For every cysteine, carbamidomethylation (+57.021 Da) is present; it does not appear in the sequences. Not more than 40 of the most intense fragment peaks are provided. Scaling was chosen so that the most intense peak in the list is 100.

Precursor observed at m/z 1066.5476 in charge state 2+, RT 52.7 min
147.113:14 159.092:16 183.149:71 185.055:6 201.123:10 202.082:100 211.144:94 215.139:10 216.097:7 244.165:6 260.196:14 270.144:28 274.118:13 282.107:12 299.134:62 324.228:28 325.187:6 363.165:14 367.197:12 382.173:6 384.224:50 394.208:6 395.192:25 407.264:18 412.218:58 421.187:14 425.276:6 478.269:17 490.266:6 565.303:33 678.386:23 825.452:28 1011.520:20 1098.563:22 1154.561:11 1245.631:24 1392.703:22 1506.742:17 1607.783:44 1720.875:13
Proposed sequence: SNPLITNFFSWFLSSMIK
Confidence in the match: 99%
Other contenders: -
Calculated monoisotopic mass: 2131.0812 Da
Precursor mass error: -0.3 ppm
Share of listed intensity explained: 90%
Bond coverage: 14 of 17
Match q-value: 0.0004
Source protein: Mediator of RNA polymerase II transcription subunit 17, putative (PF3D7_0520200, Q8I3Q8)
Location: 669-686
Species: Plasmodium falciparum
Fragment annotation:
147.113 14 y1
159.092 16 W immonium
183.149 71 internal PL-CO
185.055 6 b2-NH3
201.123 10 internal LS
202.082 100 b2
211.144 94 internal PL
215.139 10 internal IT
216.097 7 internal TN
244.165 6 none
260.196 14 y2
270.144 28 none
274.118 13 internal SW
282.107 12 b3-NH3
299.134 62 b3
324.228 28 internal PLI
325.187 6 internal NPL
363.165 14 internal TNF
367.197 12 none
382.173 6 internal FFS
384.224 50 a4
394.208 6 b4-H2O
395.192 25 b4-NH3
407.264 18 none
412.218 58 b4
421.187 14 internal FSW
425.276 6 internal PLIT
478.269 17 y4
490.266 6 none
565.303 33 y5
678.386 23 y6
825.452 28 y7
1011.520 20 none
1098.563 22 y9
1154.561 11 none
1245.631 24 y10
1392.703 22 y11
1506.742 17 y12
1607.783 44 y13
1720.875 13 y14

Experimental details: Origin (species): Plasmodium falciparum 3D7. Sample conditions: strain: 3D7; genotype: PfMed31 HA-tagged; treatment: bait: PfMed31-HA. Peptides were generated by digestion with trypsin. The measurements were made on Q Exactive.